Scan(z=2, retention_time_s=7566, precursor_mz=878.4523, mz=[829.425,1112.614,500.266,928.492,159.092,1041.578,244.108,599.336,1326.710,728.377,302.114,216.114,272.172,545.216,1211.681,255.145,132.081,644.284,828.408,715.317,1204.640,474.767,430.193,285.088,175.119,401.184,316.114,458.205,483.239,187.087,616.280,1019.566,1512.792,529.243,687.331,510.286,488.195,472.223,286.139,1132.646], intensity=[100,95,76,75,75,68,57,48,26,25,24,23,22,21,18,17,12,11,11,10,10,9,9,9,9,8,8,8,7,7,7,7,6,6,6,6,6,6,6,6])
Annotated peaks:
ion	m/z
y1	175.119
y2	272.172
y4	500.266
y5	599.336
y6	728.377
y7	829.425
y8	928.492
y9	1041.578
y10	1112.614
y11	1211.681
y12	1326.710
y13	1512.792
b2	244.108
b4	545.216
b5	644.284
b6	715.317
b7	828.408
y2-NH3	255.145
y4-NH3	483.239
a2	216.114
a6	687.331
internal-DVA	286.139
internal-WD	302.114
internal-WDV	401.184
internal-WDVA	472.223
internal-WWD	488.195
W immonium	159.092
Candidate sequences:
1. GWWDVALVTEVPMPR [0.99]
Modifications: none; Monoisotopic mass: 1754.8814 Da; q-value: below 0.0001; From protein: Lipoprotein (Pden_4100, A1B9H2); Position in protein: 87-101; Residues the ladder does not order: G1-W2, P12-M13

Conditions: Sample origin: Paracoccus denitrificans PD1222. Experimental condition: strain: PD1222; material: cells; time: mid-exponential phase; extract: SDS lysate, tryptic peptides (SP3). Proteins were digested with trypsin. The instrument in this experiment was Q Exactive.